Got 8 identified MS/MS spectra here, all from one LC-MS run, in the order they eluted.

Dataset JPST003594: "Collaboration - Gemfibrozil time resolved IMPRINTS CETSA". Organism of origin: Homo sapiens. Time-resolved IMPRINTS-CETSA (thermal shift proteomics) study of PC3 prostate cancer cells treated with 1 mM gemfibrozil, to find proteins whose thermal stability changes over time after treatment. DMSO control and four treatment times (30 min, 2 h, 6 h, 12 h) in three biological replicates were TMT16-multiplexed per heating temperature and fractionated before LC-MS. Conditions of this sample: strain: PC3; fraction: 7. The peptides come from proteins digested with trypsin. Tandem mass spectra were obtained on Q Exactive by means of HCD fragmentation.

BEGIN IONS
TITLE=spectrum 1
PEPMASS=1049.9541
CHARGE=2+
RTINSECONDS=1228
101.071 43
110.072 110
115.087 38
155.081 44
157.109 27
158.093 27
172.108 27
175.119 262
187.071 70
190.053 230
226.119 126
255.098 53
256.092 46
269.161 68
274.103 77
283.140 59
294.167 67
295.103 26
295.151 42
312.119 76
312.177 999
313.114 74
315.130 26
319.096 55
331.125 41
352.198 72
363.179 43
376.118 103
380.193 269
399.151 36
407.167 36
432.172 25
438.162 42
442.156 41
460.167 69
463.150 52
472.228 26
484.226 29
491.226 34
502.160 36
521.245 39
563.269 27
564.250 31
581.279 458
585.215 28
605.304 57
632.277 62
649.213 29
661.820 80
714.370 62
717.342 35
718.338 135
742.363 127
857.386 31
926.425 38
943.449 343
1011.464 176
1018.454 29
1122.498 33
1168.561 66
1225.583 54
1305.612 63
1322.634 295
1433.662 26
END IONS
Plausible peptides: {"[Acetyl]-M[Oxidation]EGSGEQPGPQPQHPGDHR": "high, 99%"}
Modified residues: acetylation on the N-terminus and oxidation on M1
Molecular formula: C85H127N29O32S
Theoretical neutral mass: 2097.8923 Da
Fragment matches:
y1	175.12
y2	312.18
y4	484.23
y5	581.28
y6	718.34
y8	943.45
y10	1168.56
y11	1225.58
y12	1322.63
y12(2+)	661.82
b1	190.05
b2	319.10
b3	376.12
b4	463.15
b6	649.21
y1-H2O	157.11
y1-NH3	158.09
y2-H2O	294.17
y2-NH3	295.15
y5-H2O	563.27
y5-NH3	564.25
y8-NH3	926.43
y12-NH3	1305.61
y13-NH3	1433.66
y13-NH3(2+)	717.34
b2-CH4SO	255.10
b3-CH4SO	312.12
b4-CH4SO	399.15
b5-H2O	502.16
b6-CH4SO	585.22
PG internal	155.08
EG internal	187.07
QP internal	226.12
EGS-H2O internal	256.09
EGS internal	274.10
QPG internal	283.14
GEQ internal	315.13
EGSG internal	331.13
PQH internal	363.18
QPGP internal	380.19
HPGD internal	407.17
PGPQPQ internal	605.30
PQHPGD internal	632.28
imm. Q	101.07
imm. H	110.07

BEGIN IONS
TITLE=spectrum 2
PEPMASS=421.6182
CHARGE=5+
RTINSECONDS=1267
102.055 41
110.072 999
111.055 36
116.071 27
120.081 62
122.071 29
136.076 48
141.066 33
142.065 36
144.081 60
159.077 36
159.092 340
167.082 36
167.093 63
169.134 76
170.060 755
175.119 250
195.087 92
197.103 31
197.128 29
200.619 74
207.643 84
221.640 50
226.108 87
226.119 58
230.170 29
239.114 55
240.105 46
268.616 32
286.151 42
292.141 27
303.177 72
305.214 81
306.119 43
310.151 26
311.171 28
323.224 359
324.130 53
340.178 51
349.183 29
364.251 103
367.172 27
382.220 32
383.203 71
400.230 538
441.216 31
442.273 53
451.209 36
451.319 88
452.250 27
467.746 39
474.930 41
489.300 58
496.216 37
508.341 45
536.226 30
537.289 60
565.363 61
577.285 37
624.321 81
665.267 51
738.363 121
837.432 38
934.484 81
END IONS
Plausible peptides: {"[TMTpro]-WATHGEPSPVNSHPQR": "high, 99%"}
Modified residues: a TMTpro tag on the N-terminus
Molecular formula: C86[13C]7H139N27[15N]2O27
Theoretical neutral mass: 2103.0571 Da
Fragment matches:
y1	175.12
y2	303.18
y3	400.23
y3(2+)	200.62
y4	537.29
y5	624.32
y6	738.36
y7	837.43
y8	934.48
y8(2+)	467.75
y2-NH3	286.15
y3-H2O	382.22
y3-NH3	383.20
HG-CO internal	167.09
PV-CO internal	169.13
HG internal	195.09
PV internal	197.13
PQ internal	226.12
TH internal	239.11
ATH-H2O internal	292.14
HGE-H2O internal	306.12
ATH internal	310.15
PVN internal	311.17
HGE internal	324.13
ATHG internal	367.17
imm. E	102.06
imm. H	110.07
imm. W	159.09
intact tag	305.21

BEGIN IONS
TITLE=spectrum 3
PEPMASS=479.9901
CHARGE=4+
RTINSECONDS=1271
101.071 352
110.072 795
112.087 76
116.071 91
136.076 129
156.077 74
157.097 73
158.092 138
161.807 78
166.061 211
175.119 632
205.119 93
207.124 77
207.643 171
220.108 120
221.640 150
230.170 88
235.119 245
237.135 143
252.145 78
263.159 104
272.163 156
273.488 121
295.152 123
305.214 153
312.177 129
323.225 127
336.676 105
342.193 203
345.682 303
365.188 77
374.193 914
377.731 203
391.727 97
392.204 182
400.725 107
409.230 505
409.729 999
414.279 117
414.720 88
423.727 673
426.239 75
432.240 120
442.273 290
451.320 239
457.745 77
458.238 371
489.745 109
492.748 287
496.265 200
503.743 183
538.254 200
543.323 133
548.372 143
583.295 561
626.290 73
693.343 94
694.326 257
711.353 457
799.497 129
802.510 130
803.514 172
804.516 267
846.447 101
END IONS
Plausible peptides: {"[TMTpro]-HTM[Oxidation]GVC[Carbamidomethyl]SIQSSPHR": "high, 99%"}
Modified residues: a TMTpro tag on the N-terminus, oxidation on M3 and carbamidomethylation on C6
Molecular formula: C72[13C]7H130N24[15N]2O25S2
Theoretical neutral mass: 1915.9317 Da
Fragment matches:
y1	175.12
y2	312.18
y3	409.23
y3(2+)	205.12
y4	496.27
y5	583.30
y6	711.35
b1	442.27
b1(2+)	221.64
b2	543.32
b2(2+)	272.16
b3(2+)	345.68
b4(2+)	374.19
b5	846.45
b5(2+)	423.73
b6(2+)	503.74
y1-NH3	158.09
y2-NH3	295.15
y3-NH3	392.20
y6-H2O	693.34
y6-NH3	694.33
b2-H2O(2+)	263.16
b3-H2O(2+)	336.68
b4-H2O(2+)	365.19
b5-H2O(2+)	414.72
b7-H2O(2+)	538.25
a1	414.28
GV internal	157.10
PH-CO internal	207.12
PH internal	235.12
imm. Q	101.07
imm. H	110.07
imm. R-NH3	112.09
intact tag	305.21

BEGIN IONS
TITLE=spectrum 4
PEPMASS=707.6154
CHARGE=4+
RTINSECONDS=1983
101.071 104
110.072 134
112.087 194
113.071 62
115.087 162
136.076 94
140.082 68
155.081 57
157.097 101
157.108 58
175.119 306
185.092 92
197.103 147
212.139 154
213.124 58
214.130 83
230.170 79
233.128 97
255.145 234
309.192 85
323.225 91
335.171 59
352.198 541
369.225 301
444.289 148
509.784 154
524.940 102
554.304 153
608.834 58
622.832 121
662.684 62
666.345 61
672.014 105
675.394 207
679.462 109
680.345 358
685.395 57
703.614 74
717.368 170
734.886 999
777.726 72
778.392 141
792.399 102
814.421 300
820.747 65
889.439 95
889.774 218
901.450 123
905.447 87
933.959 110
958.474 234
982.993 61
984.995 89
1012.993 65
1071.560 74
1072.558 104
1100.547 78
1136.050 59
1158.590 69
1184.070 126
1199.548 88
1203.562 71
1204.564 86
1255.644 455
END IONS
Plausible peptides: {"[TMTpro]-RPSGTGTGPEDGRPSLGSPYGQPPR": "high, 99%"}
Modified residues: a TMTpro tag on the N-terminus
Molecular formula: C114[13C]7H192N36[15N]2O40
Theoretical neutral mass: 2826.4334 Da
Fragment matches:
y1	175.12
y3	369.23
y5	554.30
y6	717.37
y7	814.42
y8	901.45
y9	958.47
y10	1071.56
y11	1158.59
y12	1255.64
y14(2+)	734.89
y15(2+)	792.40
y17(2+)	905.45
y18(2+)	933.96
y20(2+)	1012.99
y24(2+)	1184.07
b8(2+)	509.78
b10(2+)	622.83
b11(2+)	680.35
b13(3+)	524.94
b18(3+)	672.01
b21(3+)	777.73
y1-H2O	157.11
y2-NH3	255.15
y3-NH3	352.20
b4-NH3	685.40
b13-NH3(2+)	778.39
GP internal	155.08
PS-CO internal	157.10
PS internal	185.09
GR internal	214.13
imm. Q	101.07
imm. R-NH3	112.09
imm. Y	136.08

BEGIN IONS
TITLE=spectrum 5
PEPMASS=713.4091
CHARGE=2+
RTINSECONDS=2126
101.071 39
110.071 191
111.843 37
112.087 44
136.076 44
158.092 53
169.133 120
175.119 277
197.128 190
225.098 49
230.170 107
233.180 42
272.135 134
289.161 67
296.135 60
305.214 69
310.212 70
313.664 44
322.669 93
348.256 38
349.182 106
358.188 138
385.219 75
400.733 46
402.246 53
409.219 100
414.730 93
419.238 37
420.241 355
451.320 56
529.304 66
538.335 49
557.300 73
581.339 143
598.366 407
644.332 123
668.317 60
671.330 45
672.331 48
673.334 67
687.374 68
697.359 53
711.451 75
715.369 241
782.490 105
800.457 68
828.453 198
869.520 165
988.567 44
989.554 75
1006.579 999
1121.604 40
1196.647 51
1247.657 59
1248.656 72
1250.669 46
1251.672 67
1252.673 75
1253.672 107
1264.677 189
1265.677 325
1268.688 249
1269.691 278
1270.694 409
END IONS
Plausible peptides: {"[TMTpro]-DHSAIPVINR": "high, 99%"}
Modified residues: a TMTpro tag on the N-terminus
Molecular formula: C56[13C]7H105N17[15N]2O18
Theoretical neutral mass: 1424.8061 Da
Fragment matches:
y1	175.12
y2	289.16
y3	402.25
y5	598.37
y6	711.45
y7	782.49
y8	869.52
y9	1006.58
b1	420.24
b2	557.30
b3	644.33
b4	715.37
b5	828.45
b5(2+)	414.73
y1-NH3	158.09
y2-NH3	272.14
y3-NH3	385.22
y5-NH3	581.34
y9-H2O	988.57
y9-NH3	989.55
b4-H2O	697.36
a2	529.30
a4	687.37
a5	800.46
PV-CO internal	169.13
PV internal	197.13
HS internal	225.10
HSA internal	296.14
IPV internal	310.21
HSAI internal	409.22
imm. H	110.07
imm. R-NH3	112.09
intact tag	305.21

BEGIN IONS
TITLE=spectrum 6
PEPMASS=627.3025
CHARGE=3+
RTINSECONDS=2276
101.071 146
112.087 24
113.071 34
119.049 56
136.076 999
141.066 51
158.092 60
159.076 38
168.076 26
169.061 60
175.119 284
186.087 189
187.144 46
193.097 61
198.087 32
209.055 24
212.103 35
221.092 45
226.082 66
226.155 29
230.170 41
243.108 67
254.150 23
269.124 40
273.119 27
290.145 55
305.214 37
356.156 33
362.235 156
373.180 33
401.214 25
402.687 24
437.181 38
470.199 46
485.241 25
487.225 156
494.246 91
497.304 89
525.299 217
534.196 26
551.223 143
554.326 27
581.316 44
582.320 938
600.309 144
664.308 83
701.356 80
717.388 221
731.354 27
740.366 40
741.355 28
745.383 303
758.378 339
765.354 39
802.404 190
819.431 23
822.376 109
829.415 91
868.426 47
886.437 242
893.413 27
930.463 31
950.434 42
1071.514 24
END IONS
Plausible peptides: {"[TMTpro]-GYGYGQGAGTLNM[Oxidation]DR": "high, 99%"}
Modified residues: a TMTpro tag on the N-terminus and oxidation on M13
Molecular formula: C73[13C]7H123N21[15N]2O27S
Theoretical neutral mass: 1878.8855 Da
Fragment matches:
y1	175.12
y2	290.15
y3	437.18
y4	551.22
y5	664.31
y6	765.35
y7	822.38
y8	893.41
y9	950.43
b1	362.24
b2	525.30
b3	582.32
b4	745.38
b5	802.40
b6	930.46
y1-NH3	158.09
y2-NH3	273.12
y3-CH4SO	373.18
y4-CH4SO	487.23
y4-NH3	534.20
y5-CH4SO	600.31
y6-CH4SO	701.36
y7-CH4SO	758.38
y7-H2O(2+)	402.69
y8-CH4SO	829.42
y9-CH4SO	886.44
y11-CH4SO	1071.51
a2	497.30
a3	554.33
a4	717.39
GT-H2O internal	141.07
GT internal	159.08
GQ internal	186.09
YG-CO internal	193.10
YG internal	221.09
GQG internal	243.11
imm. Q	101.07
imm. R-NH3	112.09
imm. Y	136.08
intact tag	305.21

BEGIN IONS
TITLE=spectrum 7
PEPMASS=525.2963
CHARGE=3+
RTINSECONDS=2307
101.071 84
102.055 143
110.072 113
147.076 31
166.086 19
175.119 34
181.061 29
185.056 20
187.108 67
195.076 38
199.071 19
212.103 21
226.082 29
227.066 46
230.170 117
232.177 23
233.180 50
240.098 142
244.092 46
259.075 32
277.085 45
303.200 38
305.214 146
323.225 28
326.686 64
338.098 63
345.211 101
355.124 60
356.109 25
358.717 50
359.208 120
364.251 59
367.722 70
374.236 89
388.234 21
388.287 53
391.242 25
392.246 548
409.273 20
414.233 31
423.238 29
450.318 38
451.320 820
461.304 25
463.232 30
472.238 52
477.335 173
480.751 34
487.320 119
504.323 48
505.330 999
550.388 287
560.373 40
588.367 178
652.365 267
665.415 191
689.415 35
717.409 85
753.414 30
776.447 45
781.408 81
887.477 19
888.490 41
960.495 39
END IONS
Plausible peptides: {"[TMTpro]-SLM[Oxidation]EQDVK[TMTpro]": "high, 99%"}
Modified residues: a TMTpro tag on the N-terminus, oxidation on M3 and a TMTpro tag on K8
Molecular formula: C55[13C]14H118N12[15N]4O22S
Theoretical neutral mass: 1572.8678 Da
Fragment matches:
y1	451.32
y2	550.39
y3	665.42
b1	392.25
b2	505.33
b3	652.37
b4	781.41
y4-NH3	776.45
y4-H2O(2+)	388.23
b2-H2O	487.32
b3-CH4SO	588.37
b4-CH4SO	717.41
b6-CH4SO	960.50
a1	364.25
a2	477.34
a4	753.41
QD internal	244.09
M[Oxidation]E-H2O internal	259.08
M[Oxidation]E internal	277.09
imm. Q	101.07
imm. E	102.06
intact tag	305.21

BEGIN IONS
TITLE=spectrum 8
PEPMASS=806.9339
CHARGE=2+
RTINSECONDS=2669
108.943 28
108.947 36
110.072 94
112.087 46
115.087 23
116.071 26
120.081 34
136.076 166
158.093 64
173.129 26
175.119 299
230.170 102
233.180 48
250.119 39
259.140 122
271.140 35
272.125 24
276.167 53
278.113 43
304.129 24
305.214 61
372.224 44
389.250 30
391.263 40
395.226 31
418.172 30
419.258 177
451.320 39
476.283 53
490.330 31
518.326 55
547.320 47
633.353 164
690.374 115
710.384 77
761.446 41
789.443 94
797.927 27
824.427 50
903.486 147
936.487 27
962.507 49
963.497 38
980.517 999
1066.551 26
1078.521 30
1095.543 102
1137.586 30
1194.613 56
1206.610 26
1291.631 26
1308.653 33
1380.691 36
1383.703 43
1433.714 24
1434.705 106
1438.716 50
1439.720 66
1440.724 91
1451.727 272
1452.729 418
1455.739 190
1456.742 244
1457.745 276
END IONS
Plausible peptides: {"[TMTpro]-NVDGVNYASITR": "high, 99%"}
Modified residues: a TMTpro tag on the N-terminus
Molecular formula: C63[13C]7H114N18[15N]2O23
Theoretical neutral mass: 1611.8541 Da
Fragment matches:
y1	175.12
y2	276.17
y3	389.25
y4	476.28
y5	547.32
y6	710.38
y7	824.43
y9	980.52
y10	1095.54
y11	1194.61
b1	419.26
b2	518.33
b3	633.35
b4	690.37
b5	789.44
b6	903.49
b7	1066.55
b8	1137.59
y1-NH3	158.09
y2-NH3	259.14
y3-NH3	372.22
y9-H2O	962.51
y9-NH3	963.50
y10-NH3	1078.52
b9-H2O	1206.61
a1	391.26
a2	490.33
a5	761.45
p-H2O(2+)	797.93
NY-CO internal	250.12
GVN internal	271.14
VDG internal	272.13
NY internal	278.11
imm. R-NH3	112.09
imm. Y	136.08
intact tag	305.21